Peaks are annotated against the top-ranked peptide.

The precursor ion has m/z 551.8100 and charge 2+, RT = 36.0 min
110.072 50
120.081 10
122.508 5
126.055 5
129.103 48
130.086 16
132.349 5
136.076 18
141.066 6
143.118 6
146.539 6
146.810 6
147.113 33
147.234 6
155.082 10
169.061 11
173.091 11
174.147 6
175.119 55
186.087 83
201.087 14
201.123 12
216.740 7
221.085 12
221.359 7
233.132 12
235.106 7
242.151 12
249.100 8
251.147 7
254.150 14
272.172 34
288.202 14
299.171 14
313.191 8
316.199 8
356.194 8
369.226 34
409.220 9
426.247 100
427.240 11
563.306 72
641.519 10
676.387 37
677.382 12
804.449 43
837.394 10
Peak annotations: y1 +R (175.119), y2 +P (272.172), y3 +P (369.226), y4 +G (426.247), y5 +H (563.306), y6 +L (676.387), y7 +Q (804.449), b2 +AN (186.087), b3 +I (299.171), b6 +QLH (677.382), b2-NH3 (169.061), b4-H2O (409.220), int(GP) (155.082), int(IQ) (242.151), int(NIQ) (356.194), imm. H (110.072)
Potential peptides:
1. ANIQLHGPPR 0.99
Calculated monoisotopic mass: 1101.6043 Da; Precursor mass error: +1.0 ppm; Explained intensity: 63%; Bonds covered: 8 of 9; From protein: Basigin (BSG, P35613); Species: Homo sapiens; Neutral mass: 1101.605 Da

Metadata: This one is from Homo sapiens. Dissociation method: HCD.